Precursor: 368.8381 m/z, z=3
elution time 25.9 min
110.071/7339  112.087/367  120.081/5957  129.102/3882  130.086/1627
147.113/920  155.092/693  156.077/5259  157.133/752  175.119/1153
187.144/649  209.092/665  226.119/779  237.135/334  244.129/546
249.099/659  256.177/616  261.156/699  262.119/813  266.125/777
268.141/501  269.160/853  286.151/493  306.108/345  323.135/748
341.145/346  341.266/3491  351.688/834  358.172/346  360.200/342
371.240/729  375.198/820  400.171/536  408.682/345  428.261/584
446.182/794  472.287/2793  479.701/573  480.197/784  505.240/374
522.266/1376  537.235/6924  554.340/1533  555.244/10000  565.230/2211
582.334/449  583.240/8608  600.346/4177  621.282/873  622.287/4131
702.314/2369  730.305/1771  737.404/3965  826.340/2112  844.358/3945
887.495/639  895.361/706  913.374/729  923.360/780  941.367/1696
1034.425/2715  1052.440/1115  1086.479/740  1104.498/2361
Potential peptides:
- ERC[+57.0215]HFNNK, confident, 99%
Modified residues: carbamidomethylation on C3
Formula: C45H69N17O14S
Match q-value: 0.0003
Identified fragments: H immonium = 110.071, R-17 immonium = 112.087, F immonium = 120.081, y1-18 = 129.102, y1-17 = 130.086, y1 = 147.113, y2-17 = 244.129, y2 = 261.156, b2-18 = 268.141, b2 = 286.151, y3-17 = 358.172, y3 = 375.198, b3 = 446.182, b7^2 = 479.701, y4-17 = 505.240, y4 = 522.266, a4 = 555.244, b4-18 = 565.230, b4 = 583.240, a5 = 702.314, b5 = 730.305, b6-18 = 826.340, b6 = 844.358, b7-17 = 941.367, parent = 1104.498

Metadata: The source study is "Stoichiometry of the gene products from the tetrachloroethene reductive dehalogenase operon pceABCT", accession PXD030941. Protease used: trypsin. Instrument for these spectra: Orbitrap Exploris 480.